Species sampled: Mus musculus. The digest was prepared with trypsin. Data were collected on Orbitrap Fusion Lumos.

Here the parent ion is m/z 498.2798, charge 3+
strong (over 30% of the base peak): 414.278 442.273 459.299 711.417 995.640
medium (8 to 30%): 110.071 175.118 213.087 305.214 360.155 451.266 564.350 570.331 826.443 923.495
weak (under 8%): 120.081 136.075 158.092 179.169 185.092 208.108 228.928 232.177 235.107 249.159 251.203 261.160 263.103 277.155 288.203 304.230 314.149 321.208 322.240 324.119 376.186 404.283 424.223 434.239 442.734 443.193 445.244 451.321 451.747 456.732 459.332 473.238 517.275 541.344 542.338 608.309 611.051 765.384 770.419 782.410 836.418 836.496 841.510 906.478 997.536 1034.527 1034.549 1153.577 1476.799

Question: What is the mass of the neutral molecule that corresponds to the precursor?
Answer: (m/z − 1.00728) × 3 = 1491.818 Da.

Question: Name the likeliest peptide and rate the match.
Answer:
* [TMTpro]-HQPDFIYLR [confident]

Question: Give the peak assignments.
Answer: 175.118 = y1, 288.203 = y2, 451.266 = y3, 564.350 = y4, 711.417 = y5, 826.443 = y6, 923.495 = y7, 442.273 = b1, 570.331 = b2, 782.410 = b4, 158.092 = y1-NH3, 434.239 = y3-NH3, 906.478 = y7-NH3, 1034.527 = y8-NH3, 517.275 = y8-H2O²⁺, 277.155 = b2-NH3²⁺, 765.384 = b4-NH3, 456.732 = b5-NH3²⁺, 414.278 = a1, 542.338 = a2, 185.092 = int. PD-CO, 213.087 = int. PD, 235.107 = int. DF-CO, 261.160 = int. FI, 263.103 = int. DF, 360.155 = int. PDF, 376.186 = int. DFI, 424.223 = int. FIY, 473.238 = int. PDFI, 110.071 = immonium H, 120.081 = immonium F, 136.075 = immonium Y, 305.214 = cleaved tag

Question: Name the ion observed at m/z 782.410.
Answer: Identity of m/z 782.410: b4 - the first 4 residues (HQPD), charge 1+.